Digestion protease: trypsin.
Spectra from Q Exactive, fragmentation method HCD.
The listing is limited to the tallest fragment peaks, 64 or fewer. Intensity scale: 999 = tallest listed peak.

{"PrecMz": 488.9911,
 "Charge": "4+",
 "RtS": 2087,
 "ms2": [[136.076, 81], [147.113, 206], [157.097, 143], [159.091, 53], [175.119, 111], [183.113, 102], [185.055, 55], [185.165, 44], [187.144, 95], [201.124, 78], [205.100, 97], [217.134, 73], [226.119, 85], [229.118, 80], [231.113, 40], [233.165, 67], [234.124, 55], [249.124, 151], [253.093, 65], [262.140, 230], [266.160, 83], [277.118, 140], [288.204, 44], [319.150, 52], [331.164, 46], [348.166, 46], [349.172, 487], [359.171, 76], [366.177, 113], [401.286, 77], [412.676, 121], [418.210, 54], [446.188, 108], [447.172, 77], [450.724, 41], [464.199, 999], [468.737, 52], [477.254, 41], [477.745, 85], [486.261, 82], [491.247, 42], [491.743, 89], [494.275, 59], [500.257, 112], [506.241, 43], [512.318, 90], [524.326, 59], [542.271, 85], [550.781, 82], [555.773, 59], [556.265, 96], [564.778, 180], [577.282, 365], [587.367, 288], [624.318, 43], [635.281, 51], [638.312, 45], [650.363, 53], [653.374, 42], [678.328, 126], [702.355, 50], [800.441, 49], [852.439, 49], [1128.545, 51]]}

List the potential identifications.
LN[Deamidated]HKPFNFEFTIDSDK
Confidence: 95%
Other candidates: none close

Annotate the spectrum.
147.113  y1
201.124  a2
229.118  b2
231.113  int FT-H2O
249.124  int FT
253.093  int N[Deamidated]H
262.140  y2
266.160  int HK
277.118  int FE
331.164  y3-H2O
348.166  b3-H2O
349.172  y3
359.171  int PFN
366.177  b3
418.210  b7-NH3 2+
446.188  y4-H2O
447.172  y4-NH3
464.199  y4
491.247  b8-H2O 2+
491.743  b8-NH3 2+
494.275  b4
500.257  b8 2+
506.241  int PFNF
555.773  b9-H2O 2+
556.265  b9-NH3 2+
564.778  b9 2+
577.282  y5
635.281  int PFNFE
638.312  b10 2+
678.328  y6
852.439  b7
1128.545  b9

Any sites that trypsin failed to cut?
No.